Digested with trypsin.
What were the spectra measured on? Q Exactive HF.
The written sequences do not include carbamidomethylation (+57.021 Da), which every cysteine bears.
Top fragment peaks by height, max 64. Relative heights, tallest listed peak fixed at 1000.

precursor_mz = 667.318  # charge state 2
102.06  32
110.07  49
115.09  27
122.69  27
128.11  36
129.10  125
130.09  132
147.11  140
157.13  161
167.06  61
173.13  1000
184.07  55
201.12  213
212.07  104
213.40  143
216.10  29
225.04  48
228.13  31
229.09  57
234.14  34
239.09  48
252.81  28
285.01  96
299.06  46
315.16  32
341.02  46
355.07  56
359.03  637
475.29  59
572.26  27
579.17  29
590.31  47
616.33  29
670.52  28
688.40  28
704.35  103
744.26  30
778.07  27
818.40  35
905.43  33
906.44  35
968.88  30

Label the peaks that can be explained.
y1 = 147.11, y4 = 475.29, y5 = 590.31, y6 = 704.35, y7 = 818.40, y8 = 905.43, b2 = 201.12, b3 = 315.16, y1-H2O = 129.10, y1-NH3 = 130.09, a2 = 173.13, internal-NT = 216.10, internal-IN = 228.13, internal-NN = 229.09, y8 iso1 = 906.44

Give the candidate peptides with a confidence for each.
* SINNSNNDNTIK (99%)

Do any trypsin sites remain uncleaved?
Missed sites: 0.